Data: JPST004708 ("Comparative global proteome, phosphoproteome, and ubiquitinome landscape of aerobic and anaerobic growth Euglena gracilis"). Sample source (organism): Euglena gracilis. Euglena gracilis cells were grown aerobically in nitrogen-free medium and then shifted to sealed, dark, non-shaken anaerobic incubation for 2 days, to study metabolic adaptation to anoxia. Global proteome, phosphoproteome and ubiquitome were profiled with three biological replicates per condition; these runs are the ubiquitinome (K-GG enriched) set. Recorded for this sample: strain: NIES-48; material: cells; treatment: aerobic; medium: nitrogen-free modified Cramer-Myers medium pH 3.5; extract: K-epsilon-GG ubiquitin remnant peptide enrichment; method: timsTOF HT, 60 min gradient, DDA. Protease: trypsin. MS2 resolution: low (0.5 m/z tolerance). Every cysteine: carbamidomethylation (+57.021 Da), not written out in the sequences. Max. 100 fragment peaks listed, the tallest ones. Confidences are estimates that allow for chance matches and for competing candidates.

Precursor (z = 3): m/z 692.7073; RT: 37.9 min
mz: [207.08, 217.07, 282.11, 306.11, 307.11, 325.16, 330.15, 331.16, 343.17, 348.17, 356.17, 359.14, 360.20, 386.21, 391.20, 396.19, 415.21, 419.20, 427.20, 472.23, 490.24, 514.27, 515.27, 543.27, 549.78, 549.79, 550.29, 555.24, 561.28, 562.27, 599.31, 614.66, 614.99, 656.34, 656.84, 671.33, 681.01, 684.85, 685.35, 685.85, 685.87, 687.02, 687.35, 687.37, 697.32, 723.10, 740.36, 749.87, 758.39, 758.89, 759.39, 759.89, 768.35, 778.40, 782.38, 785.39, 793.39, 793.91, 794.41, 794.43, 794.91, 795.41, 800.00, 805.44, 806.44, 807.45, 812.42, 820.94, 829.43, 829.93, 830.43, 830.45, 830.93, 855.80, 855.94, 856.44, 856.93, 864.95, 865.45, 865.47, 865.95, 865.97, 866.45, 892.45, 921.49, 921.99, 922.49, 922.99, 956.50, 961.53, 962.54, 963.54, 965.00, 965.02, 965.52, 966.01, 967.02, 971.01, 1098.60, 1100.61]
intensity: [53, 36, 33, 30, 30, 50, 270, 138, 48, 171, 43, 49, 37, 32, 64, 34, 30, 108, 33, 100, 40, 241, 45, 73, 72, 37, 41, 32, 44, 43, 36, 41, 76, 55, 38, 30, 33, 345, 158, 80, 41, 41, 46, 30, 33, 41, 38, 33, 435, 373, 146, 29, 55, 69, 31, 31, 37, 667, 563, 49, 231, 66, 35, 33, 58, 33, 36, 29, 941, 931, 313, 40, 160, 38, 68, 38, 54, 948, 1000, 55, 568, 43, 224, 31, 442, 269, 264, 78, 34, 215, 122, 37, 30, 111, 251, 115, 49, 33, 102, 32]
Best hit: FSIAAAFGNVHGVYKPGNVK [99%]
Elemental formula: C97H146N26O25
Precursor error: +2.3 ppm
Explained intensity: 39%
Bond coverage: 11 of 19
From protein: fructose-bisphosphate aldolase (alc, Q42729)
Location: 213-232
Identified fragments: 207.08 a2; 330.15 b3-H2O; 348.17 b3; 419.20 b4; 472.23 b5-H2O; 490.24 b5; 514.27 y5; 515.27 y5 M+1; 561.28 b6; 684.85 y13 2+; 758.39 y14 2+; 793.91 y15 2+; 805.44 y7; 829.43 y16 2+; 865.45 y17 2+; 921.49 y18 2+; 961.53 y9; 962.54 y9 M+1; 965.02 y19 2+; 1098.60 y10